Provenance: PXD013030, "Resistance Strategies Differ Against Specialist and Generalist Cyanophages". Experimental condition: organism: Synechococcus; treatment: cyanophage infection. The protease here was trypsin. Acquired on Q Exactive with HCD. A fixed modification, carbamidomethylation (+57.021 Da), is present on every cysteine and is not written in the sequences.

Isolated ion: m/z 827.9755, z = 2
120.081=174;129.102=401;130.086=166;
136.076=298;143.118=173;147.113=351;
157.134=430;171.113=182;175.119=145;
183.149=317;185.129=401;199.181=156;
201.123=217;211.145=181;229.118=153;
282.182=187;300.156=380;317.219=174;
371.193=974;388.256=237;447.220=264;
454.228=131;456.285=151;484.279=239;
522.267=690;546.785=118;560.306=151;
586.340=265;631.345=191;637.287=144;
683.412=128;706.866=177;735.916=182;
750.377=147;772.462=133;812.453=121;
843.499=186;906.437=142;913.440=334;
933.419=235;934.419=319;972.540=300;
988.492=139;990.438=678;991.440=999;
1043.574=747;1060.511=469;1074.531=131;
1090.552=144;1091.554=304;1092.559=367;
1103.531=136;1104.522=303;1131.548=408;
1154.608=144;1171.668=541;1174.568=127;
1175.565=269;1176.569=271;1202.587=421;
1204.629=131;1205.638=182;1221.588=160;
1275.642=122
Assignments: [(147.11, "y1"), (317.22, "y3"), (388.26, "y4"), (772.46, "y8"), (843.50, "y9"), (972.54, "y10"), (1043.57, "y11"), (1171.67, "y12"), (586.34, "y12 2+"), (735.92, "y15 2+"), (185.13, "b2"), (300.16, "b3"), (371.19, "b4"), (484.28, "b5"), (683.41, "b7"), (812.45, "b8"), (1154.61, "b12"), (129.10, "y1-H2O"), (130.09, "y1-NH3"), (157.13, "a2"), (456.29, "a5")]
Putative peptide: ALDAIKAEAAEAIAGLK (0.99)
PTMs: none
Molecular formula: C73H127N19O24
Monoisotopic mass: 1653.9301 Da
Intensity explained: 38%
Stretches of unproven order: A1-L2, A10-A12, G15-L16